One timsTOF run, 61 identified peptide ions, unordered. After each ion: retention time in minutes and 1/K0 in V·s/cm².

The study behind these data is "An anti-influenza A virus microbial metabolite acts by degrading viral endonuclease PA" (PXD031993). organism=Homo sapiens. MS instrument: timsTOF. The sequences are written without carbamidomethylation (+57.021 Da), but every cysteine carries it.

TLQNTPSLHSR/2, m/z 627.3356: 12.4 min, 1/K0 0.945
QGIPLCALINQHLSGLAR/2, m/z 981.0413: 75.6 min, 1/K0 1.234
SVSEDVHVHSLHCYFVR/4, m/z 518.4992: 33.6 min, 1/K0 0.854
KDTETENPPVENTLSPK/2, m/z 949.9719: 22.6 min, 1/K0 1.126
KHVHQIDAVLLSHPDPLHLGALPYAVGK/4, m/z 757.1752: 59.7 min, 1/K0 0.967
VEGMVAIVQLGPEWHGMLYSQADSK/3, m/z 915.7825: 79.4 min, 1/K0 1.019
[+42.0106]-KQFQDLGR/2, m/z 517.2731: 19.1 min, 1/K0 0.850
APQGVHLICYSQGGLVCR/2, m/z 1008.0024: 45.0 min, 1/K0 1.194
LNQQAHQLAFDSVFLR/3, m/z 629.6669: 61.1 min, 1/K0 0.868
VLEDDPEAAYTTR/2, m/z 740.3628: 30.8 min, 1/K0 1.019
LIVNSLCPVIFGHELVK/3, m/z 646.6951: 76.8 min, 1/K0 0.941
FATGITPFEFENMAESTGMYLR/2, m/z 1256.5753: 87.0 min, 1/K0 1.321
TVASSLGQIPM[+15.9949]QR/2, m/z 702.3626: 33.9 min, 1/K0 0.985
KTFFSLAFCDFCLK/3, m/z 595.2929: 80.2 min, 1/K0 0.825
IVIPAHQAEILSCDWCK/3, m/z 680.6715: 57.1 min, 1/K0 0.887
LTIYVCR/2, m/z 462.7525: 35.6 min, 1/K0 0.817
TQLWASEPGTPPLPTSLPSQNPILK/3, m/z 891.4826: 79.3 min, 1/K0 1.029
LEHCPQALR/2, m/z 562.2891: 10.7 min, 1/K0 0.900
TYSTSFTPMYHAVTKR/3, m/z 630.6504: 35.4 min, 1/K0 0.843
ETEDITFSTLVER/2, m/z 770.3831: 59.5 min, 1/K0 1.032
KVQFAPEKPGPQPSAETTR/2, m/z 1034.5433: 18.2 min, 1/K0 1.199
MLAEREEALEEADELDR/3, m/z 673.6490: 42.1 min, 1/K0 0.873
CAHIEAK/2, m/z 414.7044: 6.8 min, 1/K0 0.796
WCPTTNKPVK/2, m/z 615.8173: 12.6 min, 1/K0 0.924
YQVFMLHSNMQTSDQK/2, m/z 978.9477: 42.9 min, 1/K0 1.179
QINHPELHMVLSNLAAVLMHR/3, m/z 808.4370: 81.2 min, 1/K0 1.079
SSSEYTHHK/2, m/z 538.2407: 2.1 min, 1/K0 0.845
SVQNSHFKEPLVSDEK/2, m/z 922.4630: 19.8 min, 1/K0 1.136
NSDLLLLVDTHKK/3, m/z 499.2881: 43.9 min, 1/K0 0.785
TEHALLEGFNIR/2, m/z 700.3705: 50.9 min, 1/K0 1.004
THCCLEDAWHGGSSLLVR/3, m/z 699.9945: 47.6 min, 1/K0 0.950
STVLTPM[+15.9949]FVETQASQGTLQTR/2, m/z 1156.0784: 56.9 min, 1/K0 1.276
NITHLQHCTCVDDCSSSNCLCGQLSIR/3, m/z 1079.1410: 37.9 min, 1/K0 1.083
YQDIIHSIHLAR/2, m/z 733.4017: 43.6 min, 1/K0 1.060
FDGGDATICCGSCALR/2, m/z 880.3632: 35.8 min, 1/K0 1.082
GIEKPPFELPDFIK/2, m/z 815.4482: 74.3 min, 1/K0 1.087
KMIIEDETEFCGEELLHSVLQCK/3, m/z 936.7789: 78.0 min, 1/K0 1.125
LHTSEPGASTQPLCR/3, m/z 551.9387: 16.2 min, 1/K0 0.804
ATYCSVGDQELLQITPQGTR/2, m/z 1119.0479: 57.3 min, 1/K0 1.226
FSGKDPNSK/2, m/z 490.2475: 6.7 min, 1/K0 0.827
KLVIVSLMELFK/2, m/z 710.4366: 87.4 min, 1/K0 1.044
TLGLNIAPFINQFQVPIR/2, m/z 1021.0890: 89.7 min, 1/K0 1.201
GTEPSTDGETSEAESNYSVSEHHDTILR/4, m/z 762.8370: 29.0 min, 1/K0 0.975
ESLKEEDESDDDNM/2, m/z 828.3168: 15.4 min, 1/K0 1.030
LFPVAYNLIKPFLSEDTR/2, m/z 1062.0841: 86.4 min, 1/K0 1.295
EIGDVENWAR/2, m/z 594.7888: 42.2 min, 1/K0 0.918
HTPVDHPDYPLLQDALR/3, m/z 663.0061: 51.6 min, 1/K0 0.937
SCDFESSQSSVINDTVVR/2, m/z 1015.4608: 45.0 min, 1/K0 1.179
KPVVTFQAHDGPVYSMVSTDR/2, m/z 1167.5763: 43.8 min, 1/K0 1.270
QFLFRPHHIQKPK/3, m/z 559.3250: 15.6 min, 1/K0 0.874
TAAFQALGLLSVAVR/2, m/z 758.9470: 84.4 min, 1/K0 1.018
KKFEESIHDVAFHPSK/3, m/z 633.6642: 21.7 min, 1/K0 0.898
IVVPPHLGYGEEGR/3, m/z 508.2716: 39.2 min, 1/K0 0.864
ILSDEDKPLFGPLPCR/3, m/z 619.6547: 55.1 min, 1/K0 0.847
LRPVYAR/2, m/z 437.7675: 11.7 min, 1/K0 0.862
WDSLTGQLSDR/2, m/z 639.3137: 40.6 min, 1/K0 0.950
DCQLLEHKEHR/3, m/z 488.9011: 8.6 min, 1/K0 0.762
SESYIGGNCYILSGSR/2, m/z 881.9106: 47.3 min, 1/K0 1.101
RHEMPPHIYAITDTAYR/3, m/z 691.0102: 32.6 min, 1/K0 0.899
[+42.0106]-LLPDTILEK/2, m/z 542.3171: 66.0 min, 1/K0 0.922
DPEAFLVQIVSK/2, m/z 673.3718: 81.4 min, 1/K0 1.007